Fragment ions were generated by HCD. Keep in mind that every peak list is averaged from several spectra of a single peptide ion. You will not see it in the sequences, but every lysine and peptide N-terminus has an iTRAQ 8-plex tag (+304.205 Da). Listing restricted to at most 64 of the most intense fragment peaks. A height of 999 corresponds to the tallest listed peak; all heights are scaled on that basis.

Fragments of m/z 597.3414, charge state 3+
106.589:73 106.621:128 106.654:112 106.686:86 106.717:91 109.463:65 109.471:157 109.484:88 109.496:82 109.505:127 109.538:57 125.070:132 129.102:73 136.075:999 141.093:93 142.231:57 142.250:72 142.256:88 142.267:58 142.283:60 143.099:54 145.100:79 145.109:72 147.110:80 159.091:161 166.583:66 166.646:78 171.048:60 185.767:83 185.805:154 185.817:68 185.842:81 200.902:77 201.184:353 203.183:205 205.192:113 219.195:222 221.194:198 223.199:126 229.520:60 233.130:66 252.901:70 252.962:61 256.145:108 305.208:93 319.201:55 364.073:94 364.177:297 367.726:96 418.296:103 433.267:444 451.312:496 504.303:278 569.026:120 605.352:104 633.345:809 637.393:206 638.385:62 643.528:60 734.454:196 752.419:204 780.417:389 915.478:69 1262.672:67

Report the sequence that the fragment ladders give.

Precursor m/z 597.3414 at 3+ works out to 1789.002 Da neutral mass.

y series read C-terminus first; origin at water plus a proton (19.018):
y1 451.312: +432.294 = K(+304.21)
y2 637.393: +186.081 = W
y3 734.454: +97.061 = P
Subtract the last y ion from the whole peptide (MH+): 1055.56 = a gap (residues unknown)

b ladder from the N-terminus, baseline proton = 1.007:
b1 433.267: +432.260 = Q with the terminal +304.21
b2 504.303: +71.036 = A
b3 633.345: +129.042 = E
b4 780.417: +147.072 = F

Given the precursor mass, the b ion at 780.417 and the y ion at 734.454 break bonds that are 276.15 apart: a gap that fits L/I + Y (order open)

Putting the steps together: QAEF[gap 276.15]PWK. This is not a full sequence.

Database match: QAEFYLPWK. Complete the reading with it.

276.15: YL, 276.147 by calculation
The whole peptide comes to 1789.002 Da, against 1789.002 measured.

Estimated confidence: 0.99
Assigned peaks:
| m/z | ion |
|---|---|
| 136.075 | imm. Y |
| 159.091 | imm. W |
| 305.208 | tag ion |
| 319.201 | y2++ |
| 367.726 | y3++ |
| 433.267 | b1 |
| 451.312 | y1 |
| 504.303 | b2 |
| 605.352 | a3 |
| 633.345 | b3 |
| 637.393 | y2 |
| 638.385 | y2 M+1 |
| 734.454 | y3 |
| 752.419 | a4 |
| 780.417 | b4 |